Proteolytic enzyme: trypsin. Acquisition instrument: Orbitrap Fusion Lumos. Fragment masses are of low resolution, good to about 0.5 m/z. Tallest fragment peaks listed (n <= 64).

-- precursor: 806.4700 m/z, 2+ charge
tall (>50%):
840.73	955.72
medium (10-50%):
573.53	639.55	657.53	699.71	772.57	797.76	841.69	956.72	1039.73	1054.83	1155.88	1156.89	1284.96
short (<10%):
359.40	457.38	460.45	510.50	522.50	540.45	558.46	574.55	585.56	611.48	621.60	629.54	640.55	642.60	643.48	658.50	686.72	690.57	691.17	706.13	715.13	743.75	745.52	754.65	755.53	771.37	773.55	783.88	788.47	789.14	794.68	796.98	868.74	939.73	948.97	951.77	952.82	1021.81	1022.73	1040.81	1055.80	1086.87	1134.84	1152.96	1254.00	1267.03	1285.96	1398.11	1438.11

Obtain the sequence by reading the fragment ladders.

At charge 2+, a precursor m/z of 806.4700 gives a neutral mass of 1610.925 Da.

Stepping through the y ions from the C-terminus, beginning from water plus a proton (19.018):
y? 359.40: +340.38 = a gap, left open
y? 460.45: +101.05 = T
y? 573.53: +113.08 = L/I
y? 686.72: +113.19 = L/I
y? 743.75: +57.03 = G
y? 840.73: +96.98 = P
y? 955.72: +114.99 = D
y? 1054.83: +99.11 = V
y? 1155.88: +101.05 = T
y? 1284.96: +129.08 = E
Beyond the last y ion, up to the whole peptide (MH+): 326.97 = a gap, left open

The b ladder begins at 1.007 (a proton) and is read from the N-terminus:
b? 457.38: +456.37 = a gap, left open
b? 558.46: +101.08 = T
b? 657.53: +99.07 = V
b? 772.57: +115.04 = D
b? 1039.73: +267.16 = a gap, left open
b? 1254.00: +214.27 = a gap (could be D + V, or L/I + T, in either order)
b? 1438.11: +184.11 = a gap (could be A + L/I, or P + S, in either order)
MH+ minus water minus the last b ion: 155.81 = R

Combined: [326.97]ETVDPGLLT[184.11]R. These steps give only the mass of each gap. Read L as L or I.

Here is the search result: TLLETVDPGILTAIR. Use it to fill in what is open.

- TLL: calculated 327.216, observed 326.97
- AI: calculated 184.121, observed 184.11
Its calculated mass is 1610.924 Da, and the precursor gives 1610.925.

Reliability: secure, 99%
Interpreted peaks: {"y3": 359.40, "b4": 457.38, "y4": 460.45, "b5-H2O": 540.45, "b5": 558.46, "y5": 573.53, "y5 isotope": 574.55, "a6": 629.54, "b6-H2O": 639.55, "b6": 657.53, "b6 isotope": 658.50, "y6": 686.72, "y13++": 699.71, "y7": 743.75, "b7-H2O": 754.65, "b7-H2O isotope": 755.53, "b7": 772.57, "b7 isotope": 773.55, "parent-H2O++": 797.76, "y8": 840.73, "y8 isotope": 841.69, "y9": 955.72, "y9 isotope": 956.72, "b10-H2O": 1021.81, "b10": 1039.73, "b10 isotope": 1040.81, "y10": 1054.83, "y10 isotope": 1055.80, "b11-H2O": 1134.84, "y11": 1155.88, "y11 isotope": 1156.89, "b12": 1254.00, "y12": 1284.96, "y12 isotope": 1285.96, "b14": 1438.11}